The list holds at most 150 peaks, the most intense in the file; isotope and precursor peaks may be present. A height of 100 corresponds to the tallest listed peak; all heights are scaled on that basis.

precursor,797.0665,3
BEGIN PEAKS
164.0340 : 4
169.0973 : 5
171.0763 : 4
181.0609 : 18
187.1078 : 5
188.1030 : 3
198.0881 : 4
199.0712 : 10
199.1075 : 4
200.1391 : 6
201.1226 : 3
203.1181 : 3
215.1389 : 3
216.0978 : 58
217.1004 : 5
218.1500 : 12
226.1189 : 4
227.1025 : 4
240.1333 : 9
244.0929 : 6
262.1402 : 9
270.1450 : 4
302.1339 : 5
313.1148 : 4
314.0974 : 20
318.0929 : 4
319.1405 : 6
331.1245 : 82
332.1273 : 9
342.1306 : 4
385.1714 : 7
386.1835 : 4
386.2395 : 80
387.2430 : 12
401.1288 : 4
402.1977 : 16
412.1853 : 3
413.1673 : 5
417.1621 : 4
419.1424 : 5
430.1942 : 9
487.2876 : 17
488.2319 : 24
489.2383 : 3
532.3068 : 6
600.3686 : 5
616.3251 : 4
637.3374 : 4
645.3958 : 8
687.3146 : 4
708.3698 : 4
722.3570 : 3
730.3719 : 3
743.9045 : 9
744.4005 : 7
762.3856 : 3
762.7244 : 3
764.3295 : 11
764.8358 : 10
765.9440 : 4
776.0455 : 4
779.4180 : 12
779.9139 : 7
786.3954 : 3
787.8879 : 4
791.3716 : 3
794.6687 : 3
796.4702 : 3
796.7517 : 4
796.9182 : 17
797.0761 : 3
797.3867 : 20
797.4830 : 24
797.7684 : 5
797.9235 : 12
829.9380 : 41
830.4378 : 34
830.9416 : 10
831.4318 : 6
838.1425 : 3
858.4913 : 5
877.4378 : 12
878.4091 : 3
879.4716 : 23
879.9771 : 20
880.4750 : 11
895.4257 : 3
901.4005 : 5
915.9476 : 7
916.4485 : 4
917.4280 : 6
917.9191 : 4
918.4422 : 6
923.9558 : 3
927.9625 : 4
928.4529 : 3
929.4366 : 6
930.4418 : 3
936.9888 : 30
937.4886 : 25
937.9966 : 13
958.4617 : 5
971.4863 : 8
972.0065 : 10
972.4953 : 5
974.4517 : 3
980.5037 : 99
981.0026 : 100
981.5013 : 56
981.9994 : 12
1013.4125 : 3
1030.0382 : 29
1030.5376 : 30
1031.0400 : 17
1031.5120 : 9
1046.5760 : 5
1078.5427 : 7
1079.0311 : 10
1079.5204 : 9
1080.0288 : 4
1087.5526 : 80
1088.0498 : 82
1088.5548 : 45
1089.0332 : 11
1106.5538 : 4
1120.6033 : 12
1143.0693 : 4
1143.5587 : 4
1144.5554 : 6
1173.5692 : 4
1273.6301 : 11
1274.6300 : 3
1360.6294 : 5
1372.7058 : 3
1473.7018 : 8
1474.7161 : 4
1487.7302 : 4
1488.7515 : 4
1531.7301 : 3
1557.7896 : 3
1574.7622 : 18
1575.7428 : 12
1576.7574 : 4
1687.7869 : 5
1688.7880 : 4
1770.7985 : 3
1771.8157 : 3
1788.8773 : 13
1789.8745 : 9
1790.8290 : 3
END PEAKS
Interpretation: SQDVSDVTAAERENSSLLTPAAK
Chance of being right: 0.99
Molecular formula: C98H165N29O40
Error: +0.3 ppm
Cleavages seen: 13 of 22
Annotation:
* 169.0973 = internal-PA
* 187.1078 = internal-VS
* 188.1030 = a2+
* 198.0881 = b2-H2O+
* 199.0712 = b2-NH3+
* 199.1075 = internal-TP
* 200.1391 = y2-H2O+
* 201.1226 = y2-NH3+
* 215.1389 = internal-LT
* 216.0978 = b2+
* 217.1004 = b2+ 13C
* 218.1500 = y2+
* 240.1333 = internal-PAA
* 244.0929 = internal-QD
* 270.1450 = internal-TPA
* 302.1339 = internal-DVS
* 313.1148 = b3-H2O+
* 314.0974 = b3-NH3+
* 331.1245 = b3+
* 332.1273 = b3+ 13C
* 386.2395 = y4+
* 387.2430 = y4+ 13C
* 402.1977 = a4+
* 412.1853 = b4-H2O+
* 413.1673 = b4-NH3+
* 417.1621 = internal-DVSD
* 430.1942 = b4+
* 487.2876 = y5+
* 600.3686 = y6+
* 743.9045 = y14++
* 744.4005 = y14++ 13C
* 779.4180 = y15++
* 779.9139 = y15++ 13C
* 829.9380 = y16++
* 830.4378 = y16++ 13C
* 830.9416 = y16++ 13C2
* 879.4716 = y17++
* 879.9771 = y17++ 13C
* 880.4750 = y17++ 13C2
* 936.9888 = y18++
* 937.4886 = y18++ 13C
* 937.9966 = y18++ 13C2
* 974.4517 = b10+
* 980.5037 = y19++
* 981.0026 = y19++ 13C
* 981.5013 = y19++ 13C2
* 981.9994 = y19++ 13C3
* 1030.0382 = y20++
* 1030.5376 = y20++ 13C
* 1031.0400 = y20++ 13C2
* 1078.5427 = y21-H2O++
* 1079.0311 = y21-NH3++
* 1087.5526 = y21++
* 1088.0498 = y21++ 13C
* 1088.5548 = y21++ 13C2
* 1143.0693 = y22-NH3++

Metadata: The sample was sourced from Mus musculus. Proteins were proteolysed with trypsin. Precursors were fragmented using HCD; instrument: Q Exactive HF-X.